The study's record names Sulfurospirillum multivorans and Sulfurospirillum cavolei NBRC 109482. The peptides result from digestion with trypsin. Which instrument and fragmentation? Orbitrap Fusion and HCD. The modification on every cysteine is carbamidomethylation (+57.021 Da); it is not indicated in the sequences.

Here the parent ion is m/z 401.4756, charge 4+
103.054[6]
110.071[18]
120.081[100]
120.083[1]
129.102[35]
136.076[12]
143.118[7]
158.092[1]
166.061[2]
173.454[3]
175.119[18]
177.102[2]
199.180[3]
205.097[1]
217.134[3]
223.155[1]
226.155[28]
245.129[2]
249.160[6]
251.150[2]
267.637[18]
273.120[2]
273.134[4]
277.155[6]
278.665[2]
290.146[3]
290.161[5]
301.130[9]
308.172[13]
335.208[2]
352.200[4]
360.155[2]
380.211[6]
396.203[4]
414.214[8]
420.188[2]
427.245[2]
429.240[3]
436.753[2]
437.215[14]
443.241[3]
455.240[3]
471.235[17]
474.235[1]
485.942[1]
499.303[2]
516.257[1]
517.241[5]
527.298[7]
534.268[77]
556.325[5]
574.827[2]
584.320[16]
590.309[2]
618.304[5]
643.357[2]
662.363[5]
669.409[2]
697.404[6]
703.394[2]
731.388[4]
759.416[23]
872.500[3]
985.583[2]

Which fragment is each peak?
H immonium at 110.071 | F immonium at 120.081 | Y immonium at 136.076 | y1-17 at 158.092 | y1 at 175.119 | a2 at 177.102 | b2 at 205.097 | internal-PF-28 at 217.134 | internal-IH-28 at 223.155 | internal-PK at 226.155 | internal-PF at 245.129 | internal-YI-28 at 249.160 | internal-IH at 251.150 | y4^2 at 267.637 | y2-17 at 273.120 | internal-HY-28 at 273.134 | internal-YI at 277.155 | y2 at 290.146 | internal-HY at 301.130 | internal-GIH at 308.172 | internal-PFD at 360.155 | y6^2 at 380.211 | internal-IHY at 414.214 | y3-17 at 420.188 | a4 at 427.245 | y10^3 at 429.240 | y7^2 at 436.753 | y3 at 437.215 | b4 at 455.240 | internal-GIHY at 471.235 | y12^3 at 485.942 | y4-18 at 516.257 | y4-17 at 517.241 | internal-IHYI at 527.298 | y4 at 534.268 | y9^2 at 574.827 | a5 at 590.309 | b5 at 618.304 | y10^2 at 643.357 | y5 at 662.363 | a6 at 703.394 | b6 at 731.388 | y6 at 759.416 | y7 at 872.500 | y8 at 985.583

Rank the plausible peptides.
FGIHYIIPKPFDR
Match confidence: 99%

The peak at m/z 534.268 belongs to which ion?
The ion y4 accounts for m/z 534.268: the last 4 residues (PFDR), charge 1+.

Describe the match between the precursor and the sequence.
Against the calculated m/z of 401.4752, the error is +0.9 ppm.

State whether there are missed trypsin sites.
It has none.

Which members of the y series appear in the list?
y1, y2, y3, y4, y5, y6, y7, y8, y9, y10 and y12.